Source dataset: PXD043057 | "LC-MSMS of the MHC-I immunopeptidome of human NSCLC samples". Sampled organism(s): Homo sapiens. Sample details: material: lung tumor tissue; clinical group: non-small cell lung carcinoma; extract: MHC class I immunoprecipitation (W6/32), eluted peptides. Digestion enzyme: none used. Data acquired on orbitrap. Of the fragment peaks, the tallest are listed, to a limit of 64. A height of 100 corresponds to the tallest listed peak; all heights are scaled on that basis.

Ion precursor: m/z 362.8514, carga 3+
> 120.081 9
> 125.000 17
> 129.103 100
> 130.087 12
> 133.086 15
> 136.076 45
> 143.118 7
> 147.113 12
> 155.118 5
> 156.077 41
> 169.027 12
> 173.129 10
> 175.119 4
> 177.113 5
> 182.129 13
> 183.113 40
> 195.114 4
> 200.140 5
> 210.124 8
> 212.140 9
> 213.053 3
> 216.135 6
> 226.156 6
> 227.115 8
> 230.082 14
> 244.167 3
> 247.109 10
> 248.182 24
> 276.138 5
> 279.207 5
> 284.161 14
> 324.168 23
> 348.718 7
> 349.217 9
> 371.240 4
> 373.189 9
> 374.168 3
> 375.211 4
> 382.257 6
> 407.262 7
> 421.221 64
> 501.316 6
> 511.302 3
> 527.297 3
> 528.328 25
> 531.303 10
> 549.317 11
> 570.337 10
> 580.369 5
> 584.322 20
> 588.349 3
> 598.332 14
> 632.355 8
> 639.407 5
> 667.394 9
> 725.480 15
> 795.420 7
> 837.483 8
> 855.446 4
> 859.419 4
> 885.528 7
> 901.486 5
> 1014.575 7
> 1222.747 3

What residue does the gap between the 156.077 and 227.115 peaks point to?
Gap 71.038: alanine (A), residue mass 71.037.

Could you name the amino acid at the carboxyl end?
Histidine (H)

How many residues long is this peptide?
Number of residues: 9.

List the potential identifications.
{"QVYM[Oxidation]KPPAH": "almost certain, 99%"}

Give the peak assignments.
156.077 (y1 +H), 227.115 (y2 +A), 324.168 (y3 +P), 421.221 (y4 +P), 549.317 (y5 +K), 859.419 (y7 +YM[Oxidation]), 632.355 (y6-CH4SO), 795.420 (y7-CH4SO), 210.124 (b2-H2O), 373.189 (b3-H2O), 374.168 (b3-NH3), 200.140 (a2), 136.076 (Y immonium)

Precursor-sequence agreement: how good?
A theoretical m/z of 362.8515 puts the error at -0.4 ppm.

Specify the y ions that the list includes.
y1, y2, y3, y4, y5 and y7.

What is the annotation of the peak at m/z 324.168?
At m/z 324.168 the ion is y3, which denotes the last 3 residues (PAH), charge 1+.